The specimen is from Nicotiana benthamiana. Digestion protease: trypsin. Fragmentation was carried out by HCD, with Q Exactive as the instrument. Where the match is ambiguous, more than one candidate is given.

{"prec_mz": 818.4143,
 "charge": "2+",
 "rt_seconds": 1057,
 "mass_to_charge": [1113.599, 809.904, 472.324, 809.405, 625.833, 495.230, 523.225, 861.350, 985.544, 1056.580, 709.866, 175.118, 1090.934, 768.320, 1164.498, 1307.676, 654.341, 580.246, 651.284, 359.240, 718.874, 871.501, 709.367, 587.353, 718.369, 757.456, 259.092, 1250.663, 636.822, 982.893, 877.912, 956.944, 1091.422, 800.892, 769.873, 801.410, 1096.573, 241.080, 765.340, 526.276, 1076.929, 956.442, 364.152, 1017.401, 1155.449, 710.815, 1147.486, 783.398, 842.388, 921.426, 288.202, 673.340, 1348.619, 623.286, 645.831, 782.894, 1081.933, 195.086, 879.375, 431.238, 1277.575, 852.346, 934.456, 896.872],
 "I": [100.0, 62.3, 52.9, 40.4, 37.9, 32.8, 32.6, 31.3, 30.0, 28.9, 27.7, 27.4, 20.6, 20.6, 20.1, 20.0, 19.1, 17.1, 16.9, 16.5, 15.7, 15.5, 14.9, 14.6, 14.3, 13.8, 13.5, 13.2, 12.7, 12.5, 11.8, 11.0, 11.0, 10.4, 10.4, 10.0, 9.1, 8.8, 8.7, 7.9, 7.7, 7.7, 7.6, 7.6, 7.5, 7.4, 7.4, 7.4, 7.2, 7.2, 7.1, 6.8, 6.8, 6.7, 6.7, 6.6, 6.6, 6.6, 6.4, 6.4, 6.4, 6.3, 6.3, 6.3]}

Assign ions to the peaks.
y_1 175.118, y_2 288.202, y_3 359.240, y_4 472.324, y_5 587.353, y_7 757.456, y_8 871.501, y_9 985.544, y_10 1056.580, y_11 1113.599, y_12 1250.663, y_12 2+ 625.833, y_13 1307.676, y_13 2+ 654.341, y_14 2+ 718.369, y_15 2+ 782.894, b_5 523.225, b_6 580.246, b_7 651.284, b_9 879.375, b_12 1164.498, b_13 1277.575, b_14 1348.619, y_11-NH3 1096.573, y_13-NH3 2+ 645.831, y_14-H2O 2+ 709.367, y_14-NH3 2+ 709.866, b_9-H2O 861.350, b_12-NH3 1147.486, a_5 495.230, a_7 623.286, p-H2O 2+ 809.405, p-NH3 2+ 809.904, internal-GH 195.086, y_14 2+ M+1 718.874, y_15 2+ M+1 783.398

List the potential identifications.
AEQGHGANNGIDIAIR
Conf.: confident, 99%

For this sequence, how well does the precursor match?
Since the calculated m/z is 818.4135, the error works out to +1.0 ppm.

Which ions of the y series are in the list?
y1, y2, y3, y4, y5, y7, y8, y9, y10, y11, y12, y13, y14 and y15.

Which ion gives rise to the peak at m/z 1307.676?
Ion y_13 is the peak at m/z 1307.676: the last 13 residues (GHGANNGIDIAIR), charge 1+.

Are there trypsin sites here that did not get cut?
It has none.